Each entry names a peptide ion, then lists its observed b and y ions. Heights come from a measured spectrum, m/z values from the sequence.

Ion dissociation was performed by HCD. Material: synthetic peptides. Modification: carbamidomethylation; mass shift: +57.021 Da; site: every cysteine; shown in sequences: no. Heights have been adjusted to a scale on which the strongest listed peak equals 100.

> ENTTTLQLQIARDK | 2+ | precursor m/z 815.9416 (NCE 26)
147.113 15 y1
244.093 14 b2
262.140 13 y2
345.140 13 b3
418.241 22 y3
446.188 4 b4
489.278 46 y4
542.827 3 y9²⁺
547.236 4 b5
593.351 11 y10²⁺
602.362 38 y5
643.875 33 y11²⁺
660.320 9 b6
685.375 10 b12²⁺
694.399 50 y12²⁺
730.421 57 y6
742.889 4 b13²⁺
751.420 35 y13²⁺
788.378 10 b7
843.505 77 y7
901.463 12 b8
971.563 100 y8
1029.521 7 b9
1084.647 55 y9
1185.695 51 y10
1286.743 23 y11
1369.743 7 b12
1387.790 8 y12
1484.770 10 b13

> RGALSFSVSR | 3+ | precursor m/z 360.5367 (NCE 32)
175.119 65 y1
214.130 3 b2
262.151 41 y2
285.167 39 b3
360.195 7 b7²⁺
361.219 81 y3
398.251 35 b4
448.251 100 y4
485.283 53 b5
595.320 16 y5
632.352 8 b6
682.352 6 y6

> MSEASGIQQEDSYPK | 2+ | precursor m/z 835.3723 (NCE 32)
147.113 9 y1
219.080 35 b2
244.166 100 y2
348.122 47 b3
407.229 24 y3
419.159 21 b4
494.261 37 y4
497.727 4 y8²⁺
506.192 8 b5
554.269 1 y9²⁺
563.213 11 b6
582.780 1 y10²⁺
609.288 26 y5
626.296 5 y11²⁺
661.815 2 y12²⁺
676.297 9 b7
738.330 32 y6
804.356 2 b8
866.389 49 y7
932.414 3 b9
994.448 91 y8
1061.457 5 b10
1107.532 26 y9
1164.553 83 y10
1251.585 90 y11
1322.622 34 y12
1451.665 7 y13
1538.697 4 y14

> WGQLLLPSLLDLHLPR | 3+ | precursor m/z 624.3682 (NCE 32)
175.119 16 y1
261.661 13 y4²⁺
272.172 46 y2
372.167 25 b3
385.256 19 y3
522.315 19 y4
580.843 100 y10²⁺
635.399 39 y5
637.385 22 y11²⁺
750.426 40 y6
863.510 29 y7
976.594 14 y8
1063.626 23 y9
1160.679 76 y10